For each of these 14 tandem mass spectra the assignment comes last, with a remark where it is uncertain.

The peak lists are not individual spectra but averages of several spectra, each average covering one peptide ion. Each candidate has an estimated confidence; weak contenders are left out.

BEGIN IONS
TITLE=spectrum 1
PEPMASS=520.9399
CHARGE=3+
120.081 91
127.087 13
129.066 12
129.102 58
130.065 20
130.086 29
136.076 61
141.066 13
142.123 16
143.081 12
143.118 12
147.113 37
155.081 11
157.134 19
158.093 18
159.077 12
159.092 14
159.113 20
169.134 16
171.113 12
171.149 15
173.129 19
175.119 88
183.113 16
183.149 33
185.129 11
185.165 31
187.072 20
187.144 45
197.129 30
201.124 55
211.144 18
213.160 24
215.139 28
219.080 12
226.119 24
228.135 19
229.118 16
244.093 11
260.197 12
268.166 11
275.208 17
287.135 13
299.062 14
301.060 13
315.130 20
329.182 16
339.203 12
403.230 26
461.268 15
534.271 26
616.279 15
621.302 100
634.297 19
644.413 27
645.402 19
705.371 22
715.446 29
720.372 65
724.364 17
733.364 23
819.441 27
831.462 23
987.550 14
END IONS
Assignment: ADQLGASVVVSMVER (confidence 99%)
Order taken from the database: A1-D2, L4-V8, V13-E14
Interpreted peaks: y5 at 621.302, y1 at 175.119, y6 at 720.372, y7 at 819.441, y3 at 403.230, y4 at 534.271, b2 at 187.072, b3 at 315.130, y1-NH3 at 158.093, b8-H2O at 724.364, int. LGAS at 329.182, a3 at 287.135, a2 at 159.077

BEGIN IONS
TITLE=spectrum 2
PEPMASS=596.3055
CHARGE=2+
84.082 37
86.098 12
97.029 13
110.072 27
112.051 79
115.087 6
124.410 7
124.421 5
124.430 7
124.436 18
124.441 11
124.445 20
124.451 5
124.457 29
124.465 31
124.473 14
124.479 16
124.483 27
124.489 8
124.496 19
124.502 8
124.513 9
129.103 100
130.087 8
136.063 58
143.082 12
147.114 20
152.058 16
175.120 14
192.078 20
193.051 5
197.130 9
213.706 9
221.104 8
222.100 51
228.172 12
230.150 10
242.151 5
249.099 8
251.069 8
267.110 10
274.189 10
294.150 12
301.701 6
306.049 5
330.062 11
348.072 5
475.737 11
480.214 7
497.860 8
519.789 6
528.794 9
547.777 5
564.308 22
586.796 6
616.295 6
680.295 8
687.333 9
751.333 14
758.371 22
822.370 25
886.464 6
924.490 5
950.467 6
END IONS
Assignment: AAVKAAAEGEM[Oxidation]K (confidence 90%)
Order taken from the database: A7-E8, G9-E10
Interpreted peaks: y1-H2O at 129.103, imm. K-NH3 at 84.082, y8 at 822.370, precursor-CH4SO++ at 564.308, y8-CH4SO at 758.371, y1 at 147.114, y7 at 751.333, b2 at 143.082, y2 at 294.150, y9++ at 475.737, y2-CH4SO at 230.150, y7-CH4SO at 687.333, y1-NH3 at 130.087, y6 at 680.295, y4 at 480.214, y9 at 950.467, y6-CH4SO at 616.295, y9-CH4SO at 886.464, a2 at 115.087, b3 at 242.151

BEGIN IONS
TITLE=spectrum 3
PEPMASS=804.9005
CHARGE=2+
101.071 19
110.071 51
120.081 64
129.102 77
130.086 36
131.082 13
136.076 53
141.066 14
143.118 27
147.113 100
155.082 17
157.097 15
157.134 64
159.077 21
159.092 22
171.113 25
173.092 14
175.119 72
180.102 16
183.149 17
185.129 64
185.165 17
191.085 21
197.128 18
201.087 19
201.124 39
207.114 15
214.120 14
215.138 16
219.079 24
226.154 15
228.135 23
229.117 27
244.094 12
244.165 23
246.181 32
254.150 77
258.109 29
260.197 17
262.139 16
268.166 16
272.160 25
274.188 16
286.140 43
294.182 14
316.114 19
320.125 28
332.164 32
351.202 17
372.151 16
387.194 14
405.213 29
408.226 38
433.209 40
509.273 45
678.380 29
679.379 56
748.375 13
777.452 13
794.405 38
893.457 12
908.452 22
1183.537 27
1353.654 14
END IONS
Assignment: ALM[Oxidation]AGN[Deamidated]EQVGFDLVK (confidence 90%)
Order taken from the database: A1-L2, A4-Q8, G10-L13
Interpreted peaks: y1 at 147.113, y1-H2O at 129.102, b2 at 185.129, a2 at 157.134, imm. F at 120.081, int. GFDL at 433.209, y1-NH3 at 130.086, y2 at 246.181, b3 at 332.164, y6 at 678.380, int. GFD at 320.125, imm. Q at 101.071, b3-CH4SO at 268.166, y7 at 777.452, int. AGN[Deamidated] at 244.094

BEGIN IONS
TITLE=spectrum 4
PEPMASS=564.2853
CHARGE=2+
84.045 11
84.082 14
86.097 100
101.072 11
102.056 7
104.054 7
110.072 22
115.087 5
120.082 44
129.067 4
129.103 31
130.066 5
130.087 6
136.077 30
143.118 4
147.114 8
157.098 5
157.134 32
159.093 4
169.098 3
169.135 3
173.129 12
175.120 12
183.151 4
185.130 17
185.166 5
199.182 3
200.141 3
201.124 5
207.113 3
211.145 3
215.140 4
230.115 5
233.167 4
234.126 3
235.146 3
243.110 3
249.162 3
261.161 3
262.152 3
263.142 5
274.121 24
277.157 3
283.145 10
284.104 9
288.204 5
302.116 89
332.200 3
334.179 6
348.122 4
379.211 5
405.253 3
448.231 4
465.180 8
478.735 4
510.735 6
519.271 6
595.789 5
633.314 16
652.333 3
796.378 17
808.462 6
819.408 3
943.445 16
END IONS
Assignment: ALFYNAWSR (confidence 99%)
Order taken from the database: A1-L2
Interpreted peaks: imm. L/I at 86.097, imm. F at 120.082, a2 at 157.134, imm. Y at 136.077, int. WS at 274.121, y6 at 796.378, b2 at 185.130, y5 at 633.314, y7 at 943.445, y1 at 175.120, y4 at 519.271, y3 at 448.231, imm. W at 159.093, int. LF-CO at 233.167, b3 at 332.200, y2 at 262.152, int. LF at 261.161

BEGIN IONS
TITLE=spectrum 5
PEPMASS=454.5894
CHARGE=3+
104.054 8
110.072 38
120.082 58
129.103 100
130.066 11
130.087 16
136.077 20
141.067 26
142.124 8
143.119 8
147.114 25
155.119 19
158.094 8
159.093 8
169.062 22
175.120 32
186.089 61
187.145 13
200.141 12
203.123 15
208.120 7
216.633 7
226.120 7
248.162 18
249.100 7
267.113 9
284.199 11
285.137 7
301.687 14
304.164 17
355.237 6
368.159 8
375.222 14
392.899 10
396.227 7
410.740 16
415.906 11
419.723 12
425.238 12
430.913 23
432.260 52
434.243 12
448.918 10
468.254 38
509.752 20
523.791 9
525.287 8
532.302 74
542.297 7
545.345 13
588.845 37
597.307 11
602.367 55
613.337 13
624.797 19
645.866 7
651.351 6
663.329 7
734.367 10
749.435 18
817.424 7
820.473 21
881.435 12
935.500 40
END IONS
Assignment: ANLKDAFGIKER (confidence 99%)
Order taken from the database: none
Interpreted peaks: y9++ at 532.302, b2 at 186.089, imm. F at 120.082, y5 at 602.367, y3 at 432.260, y8 at 935.500, y8++ at 468.254, y10++ at 588.845, y1 at 175.120, y11+++ at 430.913, b2-NH3 at 169.062, y7 at 820.473, y6 at 749.435, y2 at 304.164, y7++ at 410.740, y5++ at 301.687, y6++ at 375.222, b6 at 613.337, y4 at 545.345, precursor-NH3+++ at 448.918, y10+++ at 392.899, y9-NH3++ at 523.791, a2 at 158.094, y11++ at 645.866, b5 at 542.297, b8 at 817.424, y3++ at 216.633, y3-NH3++ at 208.120

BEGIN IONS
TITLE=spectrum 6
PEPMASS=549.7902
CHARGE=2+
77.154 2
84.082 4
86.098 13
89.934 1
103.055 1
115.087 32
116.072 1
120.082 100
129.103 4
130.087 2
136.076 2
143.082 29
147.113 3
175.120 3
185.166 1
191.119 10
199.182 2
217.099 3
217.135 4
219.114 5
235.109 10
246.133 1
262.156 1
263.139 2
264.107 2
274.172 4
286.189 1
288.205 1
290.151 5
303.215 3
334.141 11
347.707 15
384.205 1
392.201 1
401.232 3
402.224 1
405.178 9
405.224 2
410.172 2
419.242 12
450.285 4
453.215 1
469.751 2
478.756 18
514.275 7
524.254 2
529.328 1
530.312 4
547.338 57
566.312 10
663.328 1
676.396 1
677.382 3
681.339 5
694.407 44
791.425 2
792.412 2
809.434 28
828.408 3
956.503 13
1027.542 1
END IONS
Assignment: AAFDFPFRK (confidence 99%)
Order taken from the database: none
Interpreted peaks: imm. F at 120.082, y4 at 547.338, y5 at 694.407, a2 at 115.087, b2 at 143.082, y6 at 809.434, y7++ at 478.756, y5++ at 347.707, y7 at 956.503, int. AFD at 334.141, int. AF-CO at 191.119, b4 at 405.178, y8++ at 514.275, int. AF at 219.114, b3 at 290.151, y4++ at 274.172, y4-NH3 at 530.312, y3 at 450.285, imm. K-NH3 at 84.082, y1-H2O at 129.103, y1 at 147.113, int. PFR at 401.232, y2 at 303.215, y5-NH3 at 677.382, y7-H2O++ at 469.751, y6++ at 405.224, int. FDF at 410.172, y6-NH3 at 792.412, y1-NH3 at 130.087, y6-H2O at 791.425, y2-NH3 at 286.189, y8 at 1027.542, int. FPF at 392.201, y4-H2O at 529.328, a3 at 262.156

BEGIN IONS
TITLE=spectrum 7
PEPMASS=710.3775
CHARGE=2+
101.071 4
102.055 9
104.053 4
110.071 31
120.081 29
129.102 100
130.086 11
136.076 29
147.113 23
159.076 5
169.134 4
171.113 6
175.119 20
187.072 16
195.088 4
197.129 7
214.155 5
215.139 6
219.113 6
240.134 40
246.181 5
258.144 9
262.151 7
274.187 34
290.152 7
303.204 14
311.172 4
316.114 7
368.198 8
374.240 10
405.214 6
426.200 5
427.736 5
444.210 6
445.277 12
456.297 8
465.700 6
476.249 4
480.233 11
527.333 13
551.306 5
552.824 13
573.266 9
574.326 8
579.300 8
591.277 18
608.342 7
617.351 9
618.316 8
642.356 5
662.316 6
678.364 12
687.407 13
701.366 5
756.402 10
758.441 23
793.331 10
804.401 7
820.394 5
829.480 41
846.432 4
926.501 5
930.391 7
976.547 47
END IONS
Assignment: ADEKFAALEAAGVK (confidence 99%)
Order taken from the database: A1-D2
Interpreted peaks: y1-H2O at 129.102, y10 at 976.547, y9 at 829.480, int. EK-H2O at 240.134, imm. F at 120.081, y8 at 758.441, y1 at 147.113, b5 at 591.277, b2 at 187.072, y3 at 303.204, y7 at 687.407, y11++ at 552.824, y5 at 445.277, y1-NH3 at 130.086, y4 at 374.240, imm. E at 102.055, y12++ at 617.351, int. EK at 258.144, b5-H2O at 573.266, y6 at 574.326, int. FAA at 290.152, b3 at 316.114, y12-H2O++ at 608.342, b4 at 444.210, b6 at 662.316, int. FA at 219.113, int. EKF at 405.214, precursor-H2O++ at 701.366, y2 at 246.181, a2 at 159.076, b4-H2O at 426.200, int. EKFA at 476.249, b8 at 846.432

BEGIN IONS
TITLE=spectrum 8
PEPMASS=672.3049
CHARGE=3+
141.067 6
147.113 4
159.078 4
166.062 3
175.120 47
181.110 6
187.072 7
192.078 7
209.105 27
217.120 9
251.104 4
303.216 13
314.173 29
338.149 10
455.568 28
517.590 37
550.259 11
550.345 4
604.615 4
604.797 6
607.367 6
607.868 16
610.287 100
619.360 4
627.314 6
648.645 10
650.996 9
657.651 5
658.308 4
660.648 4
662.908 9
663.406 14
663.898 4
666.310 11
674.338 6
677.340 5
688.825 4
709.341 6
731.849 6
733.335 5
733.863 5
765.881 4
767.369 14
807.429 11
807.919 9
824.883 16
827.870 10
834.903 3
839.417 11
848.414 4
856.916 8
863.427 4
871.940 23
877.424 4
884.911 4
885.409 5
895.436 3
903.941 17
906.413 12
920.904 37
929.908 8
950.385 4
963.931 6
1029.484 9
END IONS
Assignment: ADYDADRWQSTRPYDR (confidence 90%)
Order taken from the database: A1-D2, Y3-R7, W8-R12, P13-D15
Interpreted peaks: y14+++ at 610.287, y1 at 175.120, b15++ at 920.904, y13-NH3++ at 824.883, y12-NH3++ at 767.369, y14-NH3++ at 906.413, y4 at 550.259, precursor-H2O+++ at 666.310, b2 at 187.072, y11-NH3++ at 731.849, y15-NH3++ at 963.931, y9++ at 604.797, y10-NH3++ at 674.338, b12++ at 733.335, a2 at 159.078, y7-NH3 at 877.424

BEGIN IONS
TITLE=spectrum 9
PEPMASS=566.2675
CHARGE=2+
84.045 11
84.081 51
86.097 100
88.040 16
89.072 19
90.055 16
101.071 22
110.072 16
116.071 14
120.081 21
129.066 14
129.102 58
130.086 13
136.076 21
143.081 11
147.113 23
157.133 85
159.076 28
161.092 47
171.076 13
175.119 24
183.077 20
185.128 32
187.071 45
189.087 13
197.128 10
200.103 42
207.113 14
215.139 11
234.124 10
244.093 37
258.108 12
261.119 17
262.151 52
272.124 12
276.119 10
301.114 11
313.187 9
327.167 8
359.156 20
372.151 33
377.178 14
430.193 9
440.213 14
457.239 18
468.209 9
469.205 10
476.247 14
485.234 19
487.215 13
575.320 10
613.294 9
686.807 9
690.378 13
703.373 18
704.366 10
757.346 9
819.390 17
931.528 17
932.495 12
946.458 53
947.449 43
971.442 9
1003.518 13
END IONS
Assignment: AGDQIQSGVDAA (confidence 99%)
Order taken from the database: A1-G2, S7-G8
Interpreted peaks: imm. L/I at 86.097, y2 at 161.092, b3 at 244.093, b4 at 372.151, a2 at 101.071, int. SGVD at 359.156, b5 at 485.234, a5 at 457.239, imm. D at 88.040, y1 at 90.055, b2 at 129.066, int. GVD at 272.124, y3-H2O at 258.108, y2-H2O at 143.081, int. GDQ at 301.114, imm. Q-NH3 at 84.045, y3 at 276.119, b6 at 613.294, b8 at 757.346, b5-NH3 at 468.209, b10 at 971.442

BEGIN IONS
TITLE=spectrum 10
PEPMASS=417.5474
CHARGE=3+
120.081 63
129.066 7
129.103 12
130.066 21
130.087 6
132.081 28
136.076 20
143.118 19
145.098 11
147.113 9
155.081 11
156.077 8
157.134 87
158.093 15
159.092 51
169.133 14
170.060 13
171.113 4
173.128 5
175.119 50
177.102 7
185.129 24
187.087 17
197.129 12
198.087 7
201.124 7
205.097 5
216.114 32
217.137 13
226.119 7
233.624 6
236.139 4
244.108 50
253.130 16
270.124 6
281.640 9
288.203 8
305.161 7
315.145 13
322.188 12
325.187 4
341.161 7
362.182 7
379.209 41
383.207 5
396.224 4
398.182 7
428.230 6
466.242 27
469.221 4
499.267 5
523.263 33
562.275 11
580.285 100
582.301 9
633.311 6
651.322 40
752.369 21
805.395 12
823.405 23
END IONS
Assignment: ALGWATAGGSGFR (confidence 99%)
Order taken from the database: A1-L2, G3-W4
Interpreted peaks: y6 at 580.285, a2 at 157.134, imm. F at 120.081, imm. W at 159.092, int. GW at 244.108, y1 at 175.119, y3 at 379.209, y7 at 651.322, y5 at 523.263, int. GW-CO at 216.114, y4 at 466.242, b2 at 185.129, y9 at 823.405, y8 at 752.369, int. LG-CO at 143.118, y5-H2O++ at 253.130, y1-NH3 at 158.093, int. GWA at 315.145, y2 at 322.188, y9-H2O at 805.395, y6-H2O at 562.275, b6-H2O at 582.301, y6-H2O++ at 281.640, int. GF-CO at 177.102, int. AG at 129.066, y2-NH3 at 305.161, y3-NH3 at 362.182, b4 at 428.230, y7-H2O at 633.311, y4++ at 233.624, b5 at 499.267, int. GF at 205.097, int. LG at 171.113

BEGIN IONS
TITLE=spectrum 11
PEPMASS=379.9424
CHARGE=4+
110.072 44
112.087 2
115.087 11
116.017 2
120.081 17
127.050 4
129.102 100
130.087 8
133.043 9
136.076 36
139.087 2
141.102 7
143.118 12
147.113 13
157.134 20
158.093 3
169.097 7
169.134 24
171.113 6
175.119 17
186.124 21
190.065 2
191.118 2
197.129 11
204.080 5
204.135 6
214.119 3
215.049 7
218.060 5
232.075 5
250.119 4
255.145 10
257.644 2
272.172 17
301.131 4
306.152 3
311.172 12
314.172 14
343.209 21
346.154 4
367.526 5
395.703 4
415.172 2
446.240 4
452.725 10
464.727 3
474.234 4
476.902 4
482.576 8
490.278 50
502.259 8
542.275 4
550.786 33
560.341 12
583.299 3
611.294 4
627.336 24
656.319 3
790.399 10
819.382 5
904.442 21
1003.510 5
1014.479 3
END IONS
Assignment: AC[Carbamidomethyl]GKPVNYHFAPR (confidence 99%)
Order taken from the database: G3-K4
Interpreted peaks: y4 at 490.278, imm. H at 110.072, imm. Y at 136.076, y9++ at 550.786, int. PV-CO at 169.134, y5 at 627.336, int. GK at 186.124, y7 at 904.442, y3 at 343.209, y1 at 175.119, y2 at 272.172, imm. F at 120.081, y5++ at 314.172, int. PVN at 311.172, int. PV at 197.129, y7++ at 452.725, y2-NH3 at 255.145, y6 at 790.399, imm. C(cam) at 133.043, y12+++ at 482.576, y8++ at 502.259, int. AP at 169.097, int. AP-CO at 141.102, a2 at 204.080, y8 at 1003.510, b2 at 232.075, int. C[Carbamidomethyl]G at 218.060, y9+++ at 367.526, y9-NH3++ at 542.275, int. PVNY at 474.234, int. PVNYH at 611.294, int. YH at 301.131, y6++ at 395.703, int. C[Carbamidomethyl]GK at 346.154, int. VN at 214.119, y1-NH3 at 158.093, int. C[Carbamidomethyl]G-CO at 190.065, int. NYH at 415.172, imm. R-NH3 at 112.087

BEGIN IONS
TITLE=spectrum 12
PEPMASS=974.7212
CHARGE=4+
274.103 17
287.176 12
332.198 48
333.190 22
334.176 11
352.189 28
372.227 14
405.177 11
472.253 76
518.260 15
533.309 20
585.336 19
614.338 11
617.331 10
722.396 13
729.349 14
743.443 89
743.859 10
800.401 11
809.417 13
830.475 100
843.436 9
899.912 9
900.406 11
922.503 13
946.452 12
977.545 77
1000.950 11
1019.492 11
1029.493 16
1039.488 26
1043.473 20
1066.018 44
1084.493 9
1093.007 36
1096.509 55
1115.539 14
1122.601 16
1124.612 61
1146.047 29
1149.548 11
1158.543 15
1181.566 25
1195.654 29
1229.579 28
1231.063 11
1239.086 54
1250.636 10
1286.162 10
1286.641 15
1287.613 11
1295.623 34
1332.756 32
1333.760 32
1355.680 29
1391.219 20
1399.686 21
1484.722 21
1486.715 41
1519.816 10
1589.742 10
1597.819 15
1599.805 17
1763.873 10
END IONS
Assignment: ALAMGGIFGGEHSGVN[Deamidated]DETQNVLLEC[Carbamidomethyl]AFFSPLSITGR (confidence 45%); or ALAMGGIFGGEHSGVNDETQN[Deamidated]VLLEC[Carbamidomethyl]AFFSPLSITGR (confidence 45%)
Localization is not certain.
Interpreted peaks (best match): y8 at 830.475, y7 at 743.443, y9 at 977.545, y10 at 1124.612, y12 at 1355.680, y11 at 1195.654, y3 at 333.190, y13 at 1484.722, y5 at 533.309, y14 at 1597.819, y7++ at 372.227, b7 at 614.338, b22-H2O++ at 1084.493

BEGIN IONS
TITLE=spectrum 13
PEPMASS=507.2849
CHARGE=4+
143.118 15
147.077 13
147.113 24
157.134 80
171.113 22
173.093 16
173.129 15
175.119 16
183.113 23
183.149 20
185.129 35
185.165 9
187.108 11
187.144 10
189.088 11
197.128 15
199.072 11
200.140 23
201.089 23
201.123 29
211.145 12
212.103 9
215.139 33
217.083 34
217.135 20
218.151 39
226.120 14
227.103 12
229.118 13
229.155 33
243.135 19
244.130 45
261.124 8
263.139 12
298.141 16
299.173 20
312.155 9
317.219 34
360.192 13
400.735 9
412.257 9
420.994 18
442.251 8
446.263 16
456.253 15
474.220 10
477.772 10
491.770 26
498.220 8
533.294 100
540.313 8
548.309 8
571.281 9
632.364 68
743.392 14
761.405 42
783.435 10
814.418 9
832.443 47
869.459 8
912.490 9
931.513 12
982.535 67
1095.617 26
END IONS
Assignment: ALNLQDKQAIVAEVSEVAK (confidence 99%)
Order taken from the database: A1-L2, D6-K7
Interpreted peaks: y5 at 533.294, a2 at 157.134, y6 at 632.364, b9 at 982.535, y8 at 832.443, int. DK at 244.130, y7 at 761.405, y2 at 218.151, b2 at 185.129, y3 at 317.219, int. SE at 217.083, y2-NH3 at 201.123, b9++ at 491.770, b10 at 1095.617, y1 at 147.113, y2-H2O at 200.140, int. AE at 201.089, int. VA at 171.113, b3 at 299.173, y4 at 446.263, int. AE-CO at 173.093, int. VA-CO at 143.118, b8++ at 456.253, y7-H2O at 743.392, int. EV at 229.118, y9 at 931.513, int. SE-CO at 189.088, int. VS at 187.108, int. SE-H2O at 199.072, b7 at 783.435, y17-H2O++ at 912.490, b4 at 412.257, b5 at 540.313, b10++ at 548.309

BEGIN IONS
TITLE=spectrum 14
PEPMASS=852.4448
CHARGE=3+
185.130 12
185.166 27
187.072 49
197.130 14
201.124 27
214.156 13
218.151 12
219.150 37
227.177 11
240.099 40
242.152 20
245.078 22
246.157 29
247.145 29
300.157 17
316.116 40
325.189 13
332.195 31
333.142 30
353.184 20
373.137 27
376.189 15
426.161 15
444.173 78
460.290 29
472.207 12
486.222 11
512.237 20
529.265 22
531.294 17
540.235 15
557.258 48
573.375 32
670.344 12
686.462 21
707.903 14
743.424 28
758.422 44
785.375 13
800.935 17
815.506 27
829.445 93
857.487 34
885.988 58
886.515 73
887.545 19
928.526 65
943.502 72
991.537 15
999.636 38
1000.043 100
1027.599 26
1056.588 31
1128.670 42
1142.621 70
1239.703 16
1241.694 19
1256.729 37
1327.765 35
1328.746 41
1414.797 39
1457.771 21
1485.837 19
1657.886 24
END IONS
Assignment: ADEQILDIGDASAQELAEILKNAK (confidence 99%)
Order taken from the database: A1-D2, E15-A17, A23-K24
Interpreted peaks: y19++ at 1000.043, y16++ at 829.445, b4 at 444.173, y18++ at 943.502, y17++ at 885.988, b2 at 187.072, b5 at 557.258, y10 at 1128.670, y12 13C at 1328.746, b3 at 316.116, y13 at 1414.797, y11 at 1256.729, y12 at 1327.765, y5 at 573.375, y20++ at 1056.588, y3 at 332.195, y4 at 460.290, y14++ at 743.424, int. DEQ at 373.137, y2-NH3 at 201.124, y7 at 815.506, y16 at 1657.886, a5 at 529.265, int. DE at 245.078, y6 at 686.462, int. QI at 242.152, y14 at 1485.837, y15++ at 800.935, y11-NH3 at 1239.703, y19-NH3++ at 991.537, b4-H2O at 426.161, b5-NH3 at 540.235, y13++ at 707.903, b7 at 785.375, int. QI-CO at 214.156, b6 at 670.344, y2 at 218.151, int. LA at 185.130, int. IL at 227.177, int. DEQI at 486.222

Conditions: Source organism: Escherichia coli. Fragmentation technique: HCD.